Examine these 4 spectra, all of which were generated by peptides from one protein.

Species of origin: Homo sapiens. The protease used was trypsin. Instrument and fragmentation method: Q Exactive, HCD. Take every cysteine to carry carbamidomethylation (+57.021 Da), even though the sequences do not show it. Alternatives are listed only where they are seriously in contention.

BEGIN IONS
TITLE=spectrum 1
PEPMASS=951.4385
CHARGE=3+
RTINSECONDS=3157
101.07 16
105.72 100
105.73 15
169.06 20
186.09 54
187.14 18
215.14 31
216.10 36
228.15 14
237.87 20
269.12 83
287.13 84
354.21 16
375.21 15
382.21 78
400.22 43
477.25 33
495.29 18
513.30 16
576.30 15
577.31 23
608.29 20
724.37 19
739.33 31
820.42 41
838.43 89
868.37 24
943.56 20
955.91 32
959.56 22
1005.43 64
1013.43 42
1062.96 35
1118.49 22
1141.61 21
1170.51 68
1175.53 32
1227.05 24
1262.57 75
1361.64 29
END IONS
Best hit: GQTLISQVDSCSSQVSGIHEMMGCIK (confidence 99%)
Fragment ions: 477.25 = y4 | 608.29 = y5 | 739.33 = y6 | 868.37 = y7 | 1005.43 = y8 | 1175.53 = y10 | 1262.57 = y11 | 1361.64 = y12 | 955.91 = y17(2+) | 1013.43 = y18(2+) | 1062.96 = y19(2+) | 1170.51 = y21(2+) | 1227.05 = y22(2+) | 186.09 = b2 | 287.13 = b3 | 400.22 = b4 | 513.30 = b5 | 169.06 = b2-17 | 269.12 = b3-18 | 382.21 = b4-18 | 495.29 = b5-18 | 187.14 = TL-28 internal | 215.14 = TL internal | 216.10 = SQ internal | 101.07 = Q immonium

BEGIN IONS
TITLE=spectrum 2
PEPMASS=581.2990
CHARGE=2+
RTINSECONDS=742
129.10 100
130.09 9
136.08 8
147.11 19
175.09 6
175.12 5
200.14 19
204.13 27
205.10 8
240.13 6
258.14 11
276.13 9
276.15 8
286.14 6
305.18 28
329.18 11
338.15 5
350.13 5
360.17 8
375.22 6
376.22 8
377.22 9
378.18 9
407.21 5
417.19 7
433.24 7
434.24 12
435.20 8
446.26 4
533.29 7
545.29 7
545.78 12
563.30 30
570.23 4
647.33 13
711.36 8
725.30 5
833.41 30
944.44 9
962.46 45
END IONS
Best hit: AKEWNSAVEK (confidence 99%)
Fragment ions: 147.11 = y1 | 276.15 = y2 | 375.22 = y3 | 446.26 = y4 | 533.29 = y5 | 647.33 = y6 | 833.41 = y7 | 962.46 = y8 | 545.78 = y9(2+) | 200.14 = b2 | 329.18 = b3 | 129.10 = y1-18 | 130.09 = y1-17 | 258.14 = y2-18 | 944.44 = y8-18

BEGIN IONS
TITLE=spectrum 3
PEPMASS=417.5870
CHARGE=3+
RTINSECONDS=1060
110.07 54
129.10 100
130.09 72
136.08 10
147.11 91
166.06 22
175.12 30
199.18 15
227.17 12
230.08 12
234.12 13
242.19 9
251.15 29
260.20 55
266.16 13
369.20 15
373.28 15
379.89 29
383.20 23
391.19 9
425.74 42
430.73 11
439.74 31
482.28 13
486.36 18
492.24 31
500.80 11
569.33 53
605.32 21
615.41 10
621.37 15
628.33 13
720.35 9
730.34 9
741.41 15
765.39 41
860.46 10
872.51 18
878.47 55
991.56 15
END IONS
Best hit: IHKQEELIIK (confidence 99%)
Fragment ions: 147.11 = y1 | 260.20 = y2 | 373.28 = y3 | 486.36 = y4 | 615.41 = y5 | 872.51 = y7 | 500.80 = y8(2+) | 569.33 = y9(2+) | 379.89 = y9(3+) | 251.15 = b2 | 765.39 = b6 | 383.20 = b6(2+) | 878.47 = b7 | 439.74 = b7(2+) | 991.56 = b8 | 129.10 = y1-18 | 130.09 = y1-17 | 242.19 = y2-18 | 860.46 = b7-18 | 430.73 = b7-18(2+) | 199.18 = LI-28 internal | 227.17 = LI internal | 266.16 = HK internal | 110.07 = H immonium

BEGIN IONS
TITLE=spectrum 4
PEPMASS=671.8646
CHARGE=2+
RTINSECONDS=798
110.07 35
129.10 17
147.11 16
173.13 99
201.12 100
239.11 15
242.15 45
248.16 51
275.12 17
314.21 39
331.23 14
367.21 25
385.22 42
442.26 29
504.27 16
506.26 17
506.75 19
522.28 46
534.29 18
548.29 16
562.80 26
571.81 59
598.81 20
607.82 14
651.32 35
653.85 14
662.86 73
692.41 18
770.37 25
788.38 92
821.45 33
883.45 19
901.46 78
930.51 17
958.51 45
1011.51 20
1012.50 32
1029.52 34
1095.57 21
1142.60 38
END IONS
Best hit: SLLQLHEHHTK (confidence 99%)
Fragment ions: 147.11 = y1 | 248.16 = y2 | 385.22 = y3 | 522.28 = y4 | 651.32 = y5 | 788.38 = y6 | 901.46 = y7 | 1029.52 = y8 | 1142.60 = y9 | 571.81 = y9(2+) | 201.12 = b2 | 314.21 = b3 | 442.26 = b4 | 692.41 = b6 | 821.45 = b7 | 958.51 = b8 | 1095.57 = b9 | 548.29 = b9(2+) | 598.81 = b10(2+) | 129.10 = y1-18 | 367.21 = y3-18 | 504.27 = y4-18 | 770.37 = y6-18 | 883.45 = y7-18 | 1011.51 = y8-18 | 1012.50 = y8-17 | 506.26 = y8-18(2+) | 506.75 = y8-17(2+) | 562.80 = y9-18(2+) | 173.13 = a2 | 930.51 = a8 | 662.86 = parent-18(2+) | 239.11 = HT internal | 242.15 = LQ internal | 275.12 = HH internal | 110.07 = H immonium

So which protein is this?
Coiled-coil domain-containing protein 141 (CCDC141, Q6ZP82).